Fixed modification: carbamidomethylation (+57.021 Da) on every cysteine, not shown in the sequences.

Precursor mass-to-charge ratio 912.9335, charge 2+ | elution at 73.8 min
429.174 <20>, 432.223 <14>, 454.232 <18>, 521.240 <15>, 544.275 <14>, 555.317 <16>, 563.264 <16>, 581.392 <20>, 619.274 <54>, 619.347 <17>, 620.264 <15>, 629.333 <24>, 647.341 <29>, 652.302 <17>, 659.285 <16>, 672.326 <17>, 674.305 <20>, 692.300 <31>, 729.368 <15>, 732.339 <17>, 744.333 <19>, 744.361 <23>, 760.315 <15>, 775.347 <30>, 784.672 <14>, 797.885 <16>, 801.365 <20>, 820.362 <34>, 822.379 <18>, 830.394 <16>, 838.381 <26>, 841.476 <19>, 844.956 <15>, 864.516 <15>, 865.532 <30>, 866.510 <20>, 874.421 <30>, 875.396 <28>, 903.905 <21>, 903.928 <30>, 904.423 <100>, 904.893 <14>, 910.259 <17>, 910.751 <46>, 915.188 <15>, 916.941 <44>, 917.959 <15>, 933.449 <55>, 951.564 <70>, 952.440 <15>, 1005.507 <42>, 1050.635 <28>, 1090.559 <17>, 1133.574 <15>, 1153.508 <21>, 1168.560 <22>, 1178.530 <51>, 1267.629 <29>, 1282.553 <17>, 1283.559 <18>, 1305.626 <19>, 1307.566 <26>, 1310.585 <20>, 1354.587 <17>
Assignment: KFELENMLQEMEQR, 99%
Modifications: none; Error: -1.2 ppm; Backbone bonds with an ion: 8 of 13; Precursor neutral mass: 1823.852 Da
Peak assignments: 432.22 y3 +EQR | 563.26 y4 +M | 692.30 y5 +E | 820.36 y6 +Q | 933.45 y7 +L | 1178.53 y9 +NM | 1307.57 y10 +E | 775.35 y12^2 +EL | 647.34 b5 | 1005.51 b8 +NML | 1133.57 b9 +Q | 674.31 y5-H2O | 629.33 b5-H2O | 744.36 b6-NH3 | 874.42 b7-H2O | 875.40 b7-NH3 | 619.35 a5 | 903.93 precursor-H2O^2 | 904.42 precursor-NH3^2

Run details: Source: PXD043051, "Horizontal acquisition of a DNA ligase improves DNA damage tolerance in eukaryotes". The sample originates from Adineta vaga. The sample: material: whole animal soluble protein extract. Digestion protease: trypsin. Recorded on timsTOF Pro.